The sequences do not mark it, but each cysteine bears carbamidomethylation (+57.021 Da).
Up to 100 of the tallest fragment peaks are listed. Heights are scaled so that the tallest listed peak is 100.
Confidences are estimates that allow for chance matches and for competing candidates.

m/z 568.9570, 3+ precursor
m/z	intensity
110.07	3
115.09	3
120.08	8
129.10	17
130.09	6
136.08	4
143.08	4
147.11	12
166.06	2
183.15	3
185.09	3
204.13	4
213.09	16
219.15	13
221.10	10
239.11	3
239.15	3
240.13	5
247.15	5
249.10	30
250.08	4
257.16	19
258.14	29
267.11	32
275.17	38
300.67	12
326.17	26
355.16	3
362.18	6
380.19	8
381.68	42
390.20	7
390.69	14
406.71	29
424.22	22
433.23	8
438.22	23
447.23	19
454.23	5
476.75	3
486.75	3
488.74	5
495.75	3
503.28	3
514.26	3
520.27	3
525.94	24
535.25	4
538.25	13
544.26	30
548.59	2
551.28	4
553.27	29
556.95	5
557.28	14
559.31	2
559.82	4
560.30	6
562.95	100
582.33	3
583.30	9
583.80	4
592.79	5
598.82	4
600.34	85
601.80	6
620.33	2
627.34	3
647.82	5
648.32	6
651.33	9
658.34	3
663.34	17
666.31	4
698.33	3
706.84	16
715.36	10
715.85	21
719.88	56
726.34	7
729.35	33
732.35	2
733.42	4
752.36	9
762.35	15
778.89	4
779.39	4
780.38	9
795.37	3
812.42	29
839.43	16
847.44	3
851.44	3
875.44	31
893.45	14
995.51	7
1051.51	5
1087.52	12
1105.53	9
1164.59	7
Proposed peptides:
  EHLERDLPDPLDQK (very high)
Molecular formula: C73H117N21O26
Measured neutral mass: 1703.849 Da
Order not fixed by the main ion series: R5-D6
Fragment ions: precursor-H2O+++ 562.95; y_5 600.34; y_12++ 719.88; b_6-H2O++ 381.68; y_2 275.17; b_2 267.11; b_7-H2O 875.44; b_9-H2O++ 544.26; b_2-H2O 249.10; y_2-NH3 258.14; y_7++ 406.71; y_7 812.42; b_9++ 553.27; int DLP 326.17; y_13+++ 525.94; b_7-H2O++ 438.22; b_12++ 715.85; b_7++ 447.23; y_2-H2O 257.16; y_1-H2O 129.10; y_11++ 663.34; b_12-H2O++ 706.84; int PD 213.09; b_6-H2O 762.35; b_7 893.45; b_6++ 390.69; int PDPLD 538.25; b_9-H2O 1087.52; y_1 147.11; y_5++ 300.67; y_6 715.36; b_9 1105.53; y_5-NH3 583.30; b_3 380.19; y_3 390.20; b_10++ 601.80; y_1-NH3 130.09; b_3-H2O 362.18; int PLDQ 454.23; b_10-H2O++ 592.79; y_10++ 598.82; int PDPLDQ 666.31; b_11++ 658.34; int PD-CO 185.09; int LERD 514.26; y_5-H2O 582.33; b_8++ 495.75; y_6-NH3 698.33; a_2 239.11; imm H 110.07; b_8-H2O++ 486.75; y_4 503.28

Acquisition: Sample conditions: run type: standard. Fragment ions were generated by HCD. Sample: chemically synthesised peptides.